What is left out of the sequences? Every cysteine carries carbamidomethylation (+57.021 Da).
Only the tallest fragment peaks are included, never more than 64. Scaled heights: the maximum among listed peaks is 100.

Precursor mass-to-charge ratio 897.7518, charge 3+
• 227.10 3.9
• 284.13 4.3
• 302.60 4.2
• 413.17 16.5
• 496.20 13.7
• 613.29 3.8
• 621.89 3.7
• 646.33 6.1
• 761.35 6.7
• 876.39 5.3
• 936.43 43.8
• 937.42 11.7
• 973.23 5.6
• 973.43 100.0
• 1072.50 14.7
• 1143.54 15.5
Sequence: KYDDVDSIPEGETVAVPDDASNQAR - 90%
PTMs: none | Theoretical neutral mass: 2690.2307 Da | Precursor error: +1.0 ppm | Precursor neutral mass: 2690.234 Da
Annotation: 646.33 y6+; 761.35 y7+; 876.39 y8+; 973.43 y9+; 1072.50 y10+; 1143.54 y11+; 936.43 b8+; 613.29 y12-NH3++; 227.10 int PE; 284.13 int PEG; 413.17 int PEGE

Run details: Origin (species): Microbacterium sp. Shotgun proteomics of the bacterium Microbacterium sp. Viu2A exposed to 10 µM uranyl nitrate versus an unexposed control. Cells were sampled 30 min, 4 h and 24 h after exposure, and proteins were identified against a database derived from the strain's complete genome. Conditions of this sample: strain: Viu2A. The protease here was trypsin. Spectrometer: Q Exactive HF.